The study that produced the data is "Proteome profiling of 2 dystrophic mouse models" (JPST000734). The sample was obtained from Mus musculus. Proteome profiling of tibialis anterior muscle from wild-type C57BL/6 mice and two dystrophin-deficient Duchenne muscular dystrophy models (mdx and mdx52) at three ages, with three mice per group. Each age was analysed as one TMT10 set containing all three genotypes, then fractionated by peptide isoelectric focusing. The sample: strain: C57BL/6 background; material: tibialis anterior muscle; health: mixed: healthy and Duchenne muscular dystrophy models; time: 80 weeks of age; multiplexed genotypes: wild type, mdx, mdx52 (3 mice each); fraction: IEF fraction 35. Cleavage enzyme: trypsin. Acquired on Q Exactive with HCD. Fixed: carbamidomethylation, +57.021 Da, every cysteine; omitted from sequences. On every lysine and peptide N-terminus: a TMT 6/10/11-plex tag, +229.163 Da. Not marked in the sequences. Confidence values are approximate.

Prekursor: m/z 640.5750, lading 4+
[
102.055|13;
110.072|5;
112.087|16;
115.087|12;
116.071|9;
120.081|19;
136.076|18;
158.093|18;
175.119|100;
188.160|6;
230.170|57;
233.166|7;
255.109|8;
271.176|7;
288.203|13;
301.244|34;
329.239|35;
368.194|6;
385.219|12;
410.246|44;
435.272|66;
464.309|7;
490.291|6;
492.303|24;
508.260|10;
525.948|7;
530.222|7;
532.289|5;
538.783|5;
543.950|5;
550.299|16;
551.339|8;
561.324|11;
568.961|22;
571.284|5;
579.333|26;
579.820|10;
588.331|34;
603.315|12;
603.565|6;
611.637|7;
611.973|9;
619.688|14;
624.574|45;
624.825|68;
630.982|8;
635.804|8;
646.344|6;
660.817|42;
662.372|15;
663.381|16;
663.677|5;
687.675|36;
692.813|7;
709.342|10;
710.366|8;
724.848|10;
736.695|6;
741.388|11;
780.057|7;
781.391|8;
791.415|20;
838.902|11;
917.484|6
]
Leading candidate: VYSM(ox)EEREDQIDRLDFIR
Reliability: 99%
Modified residues: oxidation on M4
Elemental formula: C107[13C]4H176N29[15N]O37S
Precursor error: +2.8 ppm
Intensity explained: 74%
Cleavages seen: 14 of 17
Source protein: Mitofusin-1 (Mfn1, Q811U4)
Protein positions: 367-384
Order not fixed by the main ion series: E8-D9, Q10-D12
Fragment matches:
102.06 imm. E
112.09 imm. R-NH3
120.08 imm. F
136.08 imm. Y
158.09 y1-NH3
175.12 y1
230.17 tag ion
271.18 y2-NH3
288.20 y2
301.24 a1
329.24 b1
385.22 internal IDR
410.25 y6^2
435.27 y3
464.31 a2
492.30 b2
525.95 y12^3
530.22 internal ERED
532.29 y4-H2O
550.30 y4
551.34 a3
561.32 b3-H2O
568.96 y13^3
579.33 b3
579.82 y9-NH3^2
588.33 y9^2
611.97 y14^3
624.57 parent-CH4SO^4
624.83 parent-CH4SO^4 iso1
662.37 b4-CH4SO
663.38 y5
692.81 b9^2
710.37 y11^2
791.42 b5-CH4SO
917.48 y7-NH3